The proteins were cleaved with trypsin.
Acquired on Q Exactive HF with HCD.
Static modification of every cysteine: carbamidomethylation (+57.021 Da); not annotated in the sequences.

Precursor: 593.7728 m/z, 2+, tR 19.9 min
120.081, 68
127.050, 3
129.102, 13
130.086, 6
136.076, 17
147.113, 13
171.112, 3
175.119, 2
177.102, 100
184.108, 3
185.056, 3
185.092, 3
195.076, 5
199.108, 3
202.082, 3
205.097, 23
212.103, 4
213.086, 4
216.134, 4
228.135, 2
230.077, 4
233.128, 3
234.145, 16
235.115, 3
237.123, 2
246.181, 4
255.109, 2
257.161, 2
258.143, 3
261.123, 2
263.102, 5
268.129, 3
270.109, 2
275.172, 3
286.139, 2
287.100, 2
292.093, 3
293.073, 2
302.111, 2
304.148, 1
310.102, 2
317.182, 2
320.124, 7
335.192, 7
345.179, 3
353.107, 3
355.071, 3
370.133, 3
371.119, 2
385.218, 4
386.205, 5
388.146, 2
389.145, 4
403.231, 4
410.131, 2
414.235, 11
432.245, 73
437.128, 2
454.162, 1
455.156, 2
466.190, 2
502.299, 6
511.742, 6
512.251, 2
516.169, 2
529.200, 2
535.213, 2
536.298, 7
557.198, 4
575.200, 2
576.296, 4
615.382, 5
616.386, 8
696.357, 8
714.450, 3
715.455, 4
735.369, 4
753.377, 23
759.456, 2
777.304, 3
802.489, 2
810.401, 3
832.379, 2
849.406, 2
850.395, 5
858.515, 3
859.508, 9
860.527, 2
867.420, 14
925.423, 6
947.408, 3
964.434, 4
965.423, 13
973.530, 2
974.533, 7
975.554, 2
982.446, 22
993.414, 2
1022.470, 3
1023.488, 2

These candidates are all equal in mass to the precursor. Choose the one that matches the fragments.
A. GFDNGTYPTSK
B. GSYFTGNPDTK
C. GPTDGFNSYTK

The answer is GFDNGTYPTSK, option A.

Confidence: confident, 99%
Assigned peaks: [(147.11, "y_1+"), (234.15, "y_2+"), (335.19, "y_3+"), (432.25, "y_4+"), (696.36, "y_6+"), (753.38, "y_7+"), (867.42, "y_8+"), (982.45, "y_9+"), (205.10, "b_2+"), (320.12, "b_3+"), (129.10, "y_1-H2O+"), (130.09, "y_1-NH3+"), (216.13, "y_2-H2O+"), (317.18, "y_3-H2O+"), (414.24, "y_4-H2O+"), (735.37, "y_7-H2O+"), (849.41, "y_8-H2O+"), (850.40, "y_8-NH3+"), (964.43, "y_9-H2O+"), (965.42, "y_9-NH3+"), (302.11, "b_3-H2O+"), (177.10, "a_2+"), (171.11, "int. PT-CO"), (199.11, "int. PT"), (202.08, "int. DN-CO"), (230.08, "int. DN"), (233.13, "int. YP-CO"), (261.12, "int. YP"), (263.10, "int. FD"), (268.13, "int. PTS-H2O"), (286.14, "int. PTS"), (287.10, "int. DNG"), (388.15, "int. DNGT"), (120.08, "immonium F"), (136.08, "immonium Y")]
Likely co-fragmented peptide: NPDGSVLVQQK/2 at m/z 592.82, with b_2+ 212.10, y_2+ 275.17, y_3+ 403.23, y_4+ 502.30, y_5+ 615.38, y_6+ 714.45, y_9+ 973.53